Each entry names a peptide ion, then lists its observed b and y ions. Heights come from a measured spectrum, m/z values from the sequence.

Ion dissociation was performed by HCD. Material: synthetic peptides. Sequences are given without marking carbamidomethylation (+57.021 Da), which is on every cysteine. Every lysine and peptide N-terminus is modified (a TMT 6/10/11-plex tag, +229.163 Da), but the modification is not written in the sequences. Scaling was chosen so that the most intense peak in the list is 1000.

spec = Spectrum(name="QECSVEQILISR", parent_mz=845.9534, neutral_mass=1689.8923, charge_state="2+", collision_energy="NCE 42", peak_list={175.119: (1000, "y1"), 262.151: (380, "y2"), 358.229: (830, "b1"), 375.235: (260, "y3"), 487.271: (530, "b2"), 488.319: (280, "y4"), 601.403: (140, "y5"), 647.302: (420, "b3"), 729.462: (390, "y6"), 734.334: (890, "b4"), 833.402: (720, "b5"), 858.504: (140, "y7"), 957.573: (100, "y8"), 962.445: (800, "b6"), 1044.605: (160, "y9"), 1090.504: (800, "b7"), 1203.588: (170, "b8"), 1204.635: (250, "y10"), 1316.672: (60, "b9"), 1333.678: (150, "y11")})

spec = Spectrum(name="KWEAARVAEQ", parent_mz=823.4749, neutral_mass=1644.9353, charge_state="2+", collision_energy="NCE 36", peak_list={147.076: (220, "y1"), 276.119: (50, "y2"), 522.816: (90, "b5++"), 587.428: (210, "b1"), 600.866: (650, "b6++"), 602.326: (40, "y5"), 650.401: (330, "b7++"), 673.363: (50, "y6"), 685.919: (300, "b8++"), 744.400: (290, "y7"), 750.440: (1000, "b9++"), 773.507: (50, "b2"), 873.442: (70, "y8"), 902.550: (140, "b3"), 973.587: (50, "b4"), 1044.624: (40, "b5"), 1059.522: (190, "y9"), 1200.725: (40, "b6"), 1499.873: (30, "b9")})

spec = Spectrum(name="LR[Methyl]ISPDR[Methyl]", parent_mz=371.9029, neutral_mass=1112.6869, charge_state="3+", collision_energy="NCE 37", peak_list={189.135: (1000, "y1"), 201.111: (120, "y3++"), 244.627: (20, "y4++"), 257.189: (150, "b2++"), 304.162: (100, "y2"), 313.731: (20, "b3++"), 343.254: (310, "b1"), 357.247: (160, "b4++"), 386.227: (40, "y6++"), 401.214: (420, "y3"), 463.287: (150, "b6++"), 488.246: (420, "y4"), 601.330: (220, "y5"), 771.447: (20, "y6")})

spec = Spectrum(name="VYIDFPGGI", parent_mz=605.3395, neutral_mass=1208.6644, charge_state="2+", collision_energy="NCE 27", peak_list={132.102: (50, "y1"), 189.123: (100, "y2"), 246.145: (20, "y3"), 329.239: (40, "b1"), 343.198: (890, "y4"), 490.266: (40, "y5"), 492.302: (50, "b2"), 720.413: (480, "b4"), 867.481: (1000, "b5"), 1021.556: (90, "b7"), 1078.577: (100, "b8")})

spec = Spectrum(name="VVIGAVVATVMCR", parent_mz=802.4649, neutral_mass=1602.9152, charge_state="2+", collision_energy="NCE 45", peak_list={175.119: (390, "y1"), 329.239: (1000, "b1"), 335.150: (80, "y2"), 428.307: (450, "b2"), 466.190: (60, "y3"), 541.391: (170, "b3"), 565.258: (70, "y4"), 598.413: (220, "b4"), 669.450: (410, "b5"), 737.343: (70, "y6"), 768.518: (300, "b6"), 836.412: (50, "y7"), 867.586: (90, "b7"), 938.624: (40, "b8"), 1006.517: (40, "y9"), 1063.539: (120, "y10"), 1176.623: (70, "y11"), 1275.691: (60, "y12")})

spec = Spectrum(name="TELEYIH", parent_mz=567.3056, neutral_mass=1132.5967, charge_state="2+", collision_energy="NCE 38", peak_list={156.077: (1000, "y1"), 269.161: (100, "y2"), 331.218: (30, "b1"), 460.260: (160, "b2"), 573.345: (160, "b3"), 702.387: (830, "b4"), 865.450: (450, "b5"), 978.535: (80, "b6")})

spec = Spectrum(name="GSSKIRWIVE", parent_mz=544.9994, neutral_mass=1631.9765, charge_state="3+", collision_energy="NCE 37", peak_list={148.060: (444, "y1"), 247.129: (389, "y2"), 287.192: (56, "b1"), 374.224: (111, "b2"), 409.760: (1000, "b4++"), 461.256: (56, "b3"), 466.302: (611, "b5++"), 544.353: (556, "b6++"), 630.387: (167, "y8++"), 637.393: (167, "b7++"), 673.903: (556, "y9++"), 693.935: (389, "b8++"), 743.469: (111, "b9++"), 815.477: (111, "y6")})

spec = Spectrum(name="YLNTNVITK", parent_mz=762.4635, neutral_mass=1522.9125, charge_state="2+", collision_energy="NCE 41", peak_list={376.276: (420, "y1"), 393.234: (1000, "b1"), 477.323: (520, "y2"), 506.318: (370, "b2"), 590.407: (290, "y3"), 620.361: (350, "b3"), 689.476: (90, "y4"), 721.408: (190, "b4"), 803.519: (70, "y5"), 835.451: (470, "b5"), 904.567: (50, "y6"), 934.520: (170, "b6"), 1018.609: (40, "y7"), 1047.604: (50, "b7"), 1131.693: (30, "y8"), 1148.651: (10, "b8")})